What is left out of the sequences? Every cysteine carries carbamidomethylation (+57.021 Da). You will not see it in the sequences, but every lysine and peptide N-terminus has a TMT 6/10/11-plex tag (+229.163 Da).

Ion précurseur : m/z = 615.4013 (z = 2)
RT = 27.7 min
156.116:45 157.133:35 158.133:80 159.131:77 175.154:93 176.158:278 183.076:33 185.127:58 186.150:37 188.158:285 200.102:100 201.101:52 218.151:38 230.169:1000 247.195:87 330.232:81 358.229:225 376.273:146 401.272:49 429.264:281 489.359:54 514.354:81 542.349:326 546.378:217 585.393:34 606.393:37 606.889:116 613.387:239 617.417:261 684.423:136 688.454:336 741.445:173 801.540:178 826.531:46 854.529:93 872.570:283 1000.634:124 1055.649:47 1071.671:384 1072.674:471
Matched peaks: 376.27 y_1, 489.36 y_2, 546.38 y_3, 617.42 y_4, 688.45 y_5, 801.54 y_6, 401.27 y_6^2, 872.57 y_7, 358.23 b_1, 429.26 b_2, 542.35 b_3, 613.39 b_4, 684.42 b_5, 741.45 b_6, 854.53 b_7, 330.23 a_1, 514.35 a_3, 585.39 a_4, 826.53 a_7, 606.39 precursor-H2O^2, 606.89 precursor-NH3^2, 157.13 int. AL-CO, 185.13 int. AL, 200.10 int. AAG, 230.17 whole tag
Leading candidate: QALAAGIK
Conf.: high, 99%
Theoretical neutral mass: 1228.7909 Da
Explained intensity: 68%
Bond coverage: 7 of 7
Precursor neutral mass: 1228.788 Da

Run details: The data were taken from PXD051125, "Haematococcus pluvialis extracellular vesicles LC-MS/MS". Recorded for this sample: organism: Haematococcus pluvialis; material: extracellular vesicles from culture medium; treatment: high light (350 µmol/m2/s) and sodium acetate (45 mM) stress; extract: exosome protein extraction kit, tryptic peptides; method: TMT labelling, HPLC fractionation, LC-MS/MS. The proteins underwent trypsin digestion.